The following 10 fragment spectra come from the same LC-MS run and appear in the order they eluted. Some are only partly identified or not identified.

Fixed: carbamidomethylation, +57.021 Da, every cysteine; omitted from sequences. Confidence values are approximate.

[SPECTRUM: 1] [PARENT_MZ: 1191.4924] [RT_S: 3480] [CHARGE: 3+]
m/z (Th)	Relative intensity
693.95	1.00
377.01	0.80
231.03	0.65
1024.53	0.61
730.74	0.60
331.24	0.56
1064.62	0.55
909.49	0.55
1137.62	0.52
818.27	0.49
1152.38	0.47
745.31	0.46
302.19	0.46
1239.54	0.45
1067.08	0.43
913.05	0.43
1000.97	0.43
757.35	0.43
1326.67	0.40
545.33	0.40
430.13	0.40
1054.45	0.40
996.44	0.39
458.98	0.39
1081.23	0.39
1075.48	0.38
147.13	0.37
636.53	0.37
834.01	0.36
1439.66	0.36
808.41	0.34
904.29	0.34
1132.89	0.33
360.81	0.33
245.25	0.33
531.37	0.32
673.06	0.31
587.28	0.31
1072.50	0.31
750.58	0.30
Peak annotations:
y1	147.13
y8	909.49
y10	1152.38
y11	1239.54
y12	1326.67
y13	1439.66
b2	231.03
b7	818.27
b19++	1067.08
Match: DDEQSNEDNATANNQKDENISSENSEENTSDK at M+1
Certainty: good
Mods: none; Chemical formula: C135H211N43O71; Monoisotopic mass: 3570.4222 Da; Bond coverage: 8 of 31; Order taken from the database: E3-E7, D8-N19, E23-N24, S25-D31

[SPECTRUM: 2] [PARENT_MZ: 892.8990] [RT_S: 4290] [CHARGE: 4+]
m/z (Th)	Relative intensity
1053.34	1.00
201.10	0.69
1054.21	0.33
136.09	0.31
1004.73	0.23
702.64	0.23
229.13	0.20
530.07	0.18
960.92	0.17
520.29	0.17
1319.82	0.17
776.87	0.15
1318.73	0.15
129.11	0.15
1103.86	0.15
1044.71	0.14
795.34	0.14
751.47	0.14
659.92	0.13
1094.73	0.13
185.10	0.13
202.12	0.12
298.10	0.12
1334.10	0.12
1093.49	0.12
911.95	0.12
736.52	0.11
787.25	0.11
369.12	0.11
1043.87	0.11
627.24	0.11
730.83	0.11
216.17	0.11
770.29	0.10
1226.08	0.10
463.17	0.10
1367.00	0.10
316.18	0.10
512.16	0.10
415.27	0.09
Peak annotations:
y10	1093.49
y12	1318.73
y12++	659.92
y17++	960.92
y18++	1004.73
y19++	1053.34
y19+++	702.64
b2	229.13
b3	316.18
y1-H2O	129.11
y20-H3PO4++	1094.73
b3-H2O	298.10
b4-H2O	369.12
b8-NH3	787.25
a2	201.10
Match: DISANTTTSFDET[+79.9663]PSTEDEKPKSEGAEEESKK at M+1
Certainty: speculative
Other contenders: DISANTTTS[+79.9663]FDETPSTEDEKPKSEGAEEESKK at M+1 - speculative; DISANTT[+79.9663]TSFDETPSTEDEKPKSEGAEEESKK at M+1 - speculative; DISANTTT[+79.9663]SFDETPSTEDEKPKSEGAEEESKK at M+1 - speculative

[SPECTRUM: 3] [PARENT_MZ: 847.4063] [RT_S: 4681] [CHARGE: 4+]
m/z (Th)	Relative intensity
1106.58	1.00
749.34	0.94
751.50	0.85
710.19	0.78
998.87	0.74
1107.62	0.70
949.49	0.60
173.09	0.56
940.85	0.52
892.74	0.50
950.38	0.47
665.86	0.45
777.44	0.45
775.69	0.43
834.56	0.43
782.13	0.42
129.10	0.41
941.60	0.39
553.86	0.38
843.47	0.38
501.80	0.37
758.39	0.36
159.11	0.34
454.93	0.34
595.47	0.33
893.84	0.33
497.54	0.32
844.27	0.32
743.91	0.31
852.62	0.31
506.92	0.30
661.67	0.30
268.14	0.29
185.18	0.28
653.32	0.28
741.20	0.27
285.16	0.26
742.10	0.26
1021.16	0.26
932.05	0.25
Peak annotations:
y5	653.32
y6	782.13
y9	1106.58
y11++	661.67
y15++	892.74
y15+++	595.47
y17+++	665.86
y2-H2O	285.16
a2	173.09
y4 or y9++	553.86
y17-H3PO4++ or y16++	949.49
y17++ or y18-H3PO4++	998.87
y9 iso1	1107.62
Match: SLPSSSTTNTNSNVPDPST[+79.9663]PSKPNLEVNHQR at M+1
Certainty: fair
Other contenders: SLPSSSTTNTNSNVPDPS[+79.9663]TPSKPNLEVNHQR at M+1 - speculative

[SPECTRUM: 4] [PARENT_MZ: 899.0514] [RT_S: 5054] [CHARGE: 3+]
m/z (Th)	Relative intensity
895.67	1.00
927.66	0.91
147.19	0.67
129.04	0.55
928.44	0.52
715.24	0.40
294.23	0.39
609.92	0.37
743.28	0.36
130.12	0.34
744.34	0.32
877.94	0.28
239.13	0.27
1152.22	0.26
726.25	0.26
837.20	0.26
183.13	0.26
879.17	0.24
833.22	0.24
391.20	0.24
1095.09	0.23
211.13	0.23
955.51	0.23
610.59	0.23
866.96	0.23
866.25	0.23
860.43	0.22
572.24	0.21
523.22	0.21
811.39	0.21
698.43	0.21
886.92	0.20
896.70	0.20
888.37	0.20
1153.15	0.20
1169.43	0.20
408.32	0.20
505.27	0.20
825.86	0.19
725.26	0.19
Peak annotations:
y1	147.19
y2	294.23
y3	408.32
y4	523.22
b5	505.27
b7	743.28
y1-H2O	129.04
y3-NH3	391.20
y10-H3PO4++	609.92
b7-NH3	726.25
b19-H3PO4++	1095.09
b20-H3PO4++	1152.22
y15-H3PO4++ or y14++	927.66
parent-H3PO4+++	866.25
Match: SSNTDTHPLM[+15.9949]YDNRLS[+79.9663]QDDNFK at M+1
Certainty: fair
Other contenders: SSNTDTHPLM[+15.9949]Y[+79.9663]DNRLSQDDNFK at M+1 - speculative

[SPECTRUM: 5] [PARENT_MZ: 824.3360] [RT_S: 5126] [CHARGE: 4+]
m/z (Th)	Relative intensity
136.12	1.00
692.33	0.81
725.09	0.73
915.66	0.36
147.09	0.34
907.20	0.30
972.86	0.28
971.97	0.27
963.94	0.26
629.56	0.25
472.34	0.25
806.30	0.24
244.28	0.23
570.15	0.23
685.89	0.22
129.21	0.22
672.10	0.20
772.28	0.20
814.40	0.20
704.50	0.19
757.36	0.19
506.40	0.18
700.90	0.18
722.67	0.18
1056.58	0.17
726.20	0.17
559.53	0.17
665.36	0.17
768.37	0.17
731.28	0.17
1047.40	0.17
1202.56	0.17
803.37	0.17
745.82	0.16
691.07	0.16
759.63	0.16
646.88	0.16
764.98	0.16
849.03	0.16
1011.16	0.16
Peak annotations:
y1	147.09
y4	472.34
y7	814.40
y18++	1056.58
y16-H3PO4++	915.66
y17-H3PO4++	971.97
y18-H2O++	1047.40
Y immonium	136.12
Match: SSYSSTYYENALT[+79.9663]DDDNDDKDNDISHTK at M+1
Certainty: tentative
Other contenders: SSYSSTYYENALTDDDNDDKDNDIS[+79.9663]HTK at M+1 - speculative; SSYSSTYYENALTDDDNDDKDNDISHT[+79.9663]K at M+1 - speculative

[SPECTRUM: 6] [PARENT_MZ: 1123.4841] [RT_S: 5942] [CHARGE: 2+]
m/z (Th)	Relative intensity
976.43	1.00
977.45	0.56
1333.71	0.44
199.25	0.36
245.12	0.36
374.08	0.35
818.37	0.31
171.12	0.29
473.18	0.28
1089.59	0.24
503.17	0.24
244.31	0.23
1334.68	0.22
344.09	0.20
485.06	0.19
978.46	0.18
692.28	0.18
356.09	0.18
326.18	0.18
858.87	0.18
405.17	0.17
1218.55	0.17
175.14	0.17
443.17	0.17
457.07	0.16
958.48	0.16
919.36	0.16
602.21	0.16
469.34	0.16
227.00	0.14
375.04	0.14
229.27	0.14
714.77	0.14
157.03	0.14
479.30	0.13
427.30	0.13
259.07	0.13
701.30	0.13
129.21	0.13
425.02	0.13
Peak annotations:
y1	175.14
y3	405.17
y6	692.28
b2	199.25
b4	443.17
b6	701.30
y1-H2O	157.03
y8-H3PO4	818.37
y9-H3PO4	919.36
y10-H3PO4	976.43
y11-H3PO4	1089.59
y12-H3PO4	1218.55
y13-H3PO4	1333.71
b4-H2O	425.02
a2	171.12
y10-H3PO4 iso1	977.45
y13-H3PO4 iso1	1334.68
Match: VVEDEEIDEIGTGS[+79.9663]GTETER at M+1
Certainty: fair
Other contenders: VVEDEEIDEIGT[+79.9663]GSGTETER at M+1 - speculative; VVEDEEIDEIGTGSGT[+79.9663]ETER at M+1 - speculative

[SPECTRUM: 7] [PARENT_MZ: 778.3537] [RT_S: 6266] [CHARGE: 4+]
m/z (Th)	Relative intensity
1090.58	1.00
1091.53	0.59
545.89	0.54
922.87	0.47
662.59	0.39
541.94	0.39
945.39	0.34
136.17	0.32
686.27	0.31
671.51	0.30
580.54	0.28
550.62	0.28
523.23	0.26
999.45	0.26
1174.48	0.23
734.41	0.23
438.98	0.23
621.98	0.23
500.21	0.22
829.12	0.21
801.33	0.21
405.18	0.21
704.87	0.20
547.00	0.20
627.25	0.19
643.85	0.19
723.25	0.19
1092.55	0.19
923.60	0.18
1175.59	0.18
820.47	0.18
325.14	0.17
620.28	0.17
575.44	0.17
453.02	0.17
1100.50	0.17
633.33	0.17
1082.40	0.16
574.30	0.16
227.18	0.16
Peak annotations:
y4	523.23
y5	686.27
y6	801.33
y8	945.39
y11	1174.48
y14++	723.25
b11++	671.51
y10-NH3	1100.50
Y immonium	136.17
y11 iso1	1175.59
Match: RRS[+79.9663]DNTLPASYPLNAEAGGN[+0.9840]GSDYFSNR
Certainty: tentative
Other contenders: RRS[+79.9663]DNTLPASYPLN[+0.9840]AEAGGNGSDYFSNR - speculative

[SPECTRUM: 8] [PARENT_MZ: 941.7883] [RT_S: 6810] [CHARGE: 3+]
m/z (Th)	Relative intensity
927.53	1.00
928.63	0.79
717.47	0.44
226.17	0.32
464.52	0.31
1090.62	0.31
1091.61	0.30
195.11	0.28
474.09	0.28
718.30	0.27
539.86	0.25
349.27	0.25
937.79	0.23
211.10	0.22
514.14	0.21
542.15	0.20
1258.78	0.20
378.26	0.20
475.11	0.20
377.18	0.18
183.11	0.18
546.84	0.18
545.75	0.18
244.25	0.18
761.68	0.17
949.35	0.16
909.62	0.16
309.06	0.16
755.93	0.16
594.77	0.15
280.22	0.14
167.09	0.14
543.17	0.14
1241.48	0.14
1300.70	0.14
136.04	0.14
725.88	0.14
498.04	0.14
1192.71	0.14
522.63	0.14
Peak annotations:
y3	377.18
y4	474.09
y8	927.53
y8++	464.52
y9	1090.62
y11	1300.70
b10++	594.77
b11	1258.78
y8-H2O	909.62
b11-NH3	1241.48
y6 or b6	717.47
b14-H3PO4++ or b13++	761.68
Y immonium	136.04
Match: DYNKPVPQNMAPS[+79.9663]PIYPINEPTTR at M+1
Certainty: fair
Other contenders: DY[+79.9663]NKPVPQNMAPSPIYPINEPTTR at M+1 - speculative; DYN[+0.9840]KPVPQNMAPS[+79.9663]PIYPINEPTTR - speculative

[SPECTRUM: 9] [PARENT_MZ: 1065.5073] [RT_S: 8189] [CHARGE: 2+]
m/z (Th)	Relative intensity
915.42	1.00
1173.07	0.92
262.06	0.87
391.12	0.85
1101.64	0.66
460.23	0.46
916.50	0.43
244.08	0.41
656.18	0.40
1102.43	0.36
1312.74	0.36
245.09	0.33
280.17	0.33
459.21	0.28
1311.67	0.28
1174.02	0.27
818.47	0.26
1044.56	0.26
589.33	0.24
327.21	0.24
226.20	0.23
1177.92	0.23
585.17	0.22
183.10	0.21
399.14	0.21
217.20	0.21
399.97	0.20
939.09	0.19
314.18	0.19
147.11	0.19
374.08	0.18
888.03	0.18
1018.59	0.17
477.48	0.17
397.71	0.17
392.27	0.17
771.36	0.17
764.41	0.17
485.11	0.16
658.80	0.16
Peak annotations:
y1	147.11
y4	460.23
y5	589.33
y9	1044.56
y10	1101.64
y12++	656.18
b2	262.06
b3	391.12
y3-NH3	314.18
y14-H3PO4++	764.41
b2-H2O	244.08
b3-NH3	374.08
y7 or b6	818.47
b7 or y8	915.42
y12 or b11	1311.67
b3 iso1	392.27
Match: FNELFS[+79.9663]PIGEPTQEEALK at M+1
Certainty: firm
Mods: phosphorylation on S6; Chemical formula: C93H142N21O34P; Monoisotopic mass: 2127.9766 Da; Bond coverage: 8 of 17; Order taken from the database: F1-N2, L4-S6, P7-I8, E10-Q13, E15-L17

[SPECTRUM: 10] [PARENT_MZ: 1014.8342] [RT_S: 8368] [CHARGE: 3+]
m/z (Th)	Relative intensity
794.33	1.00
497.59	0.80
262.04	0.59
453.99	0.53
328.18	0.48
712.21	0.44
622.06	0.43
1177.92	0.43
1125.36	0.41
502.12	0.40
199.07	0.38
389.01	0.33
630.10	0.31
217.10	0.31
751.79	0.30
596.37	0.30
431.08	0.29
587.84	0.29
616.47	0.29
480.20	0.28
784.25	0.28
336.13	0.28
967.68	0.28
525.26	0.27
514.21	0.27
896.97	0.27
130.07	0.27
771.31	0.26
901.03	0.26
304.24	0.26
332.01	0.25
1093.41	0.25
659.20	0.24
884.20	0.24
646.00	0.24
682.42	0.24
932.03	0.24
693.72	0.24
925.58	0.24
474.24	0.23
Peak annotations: none made
Match: no confident match

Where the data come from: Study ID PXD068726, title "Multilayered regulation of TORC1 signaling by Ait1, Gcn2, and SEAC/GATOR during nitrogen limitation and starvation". The sample was prepared from Saccharomyces cerevisiae. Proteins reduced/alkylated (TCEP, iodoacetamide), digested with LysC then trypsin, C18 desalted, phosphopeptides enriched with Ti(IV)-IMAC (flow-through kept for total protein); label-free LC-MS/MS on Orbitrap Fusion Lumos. Proteolytic enzyme: trypsin. Acquired on Orbitrap Fusion Lumos. MS2 resolution: low (0.5 m/z tolerance).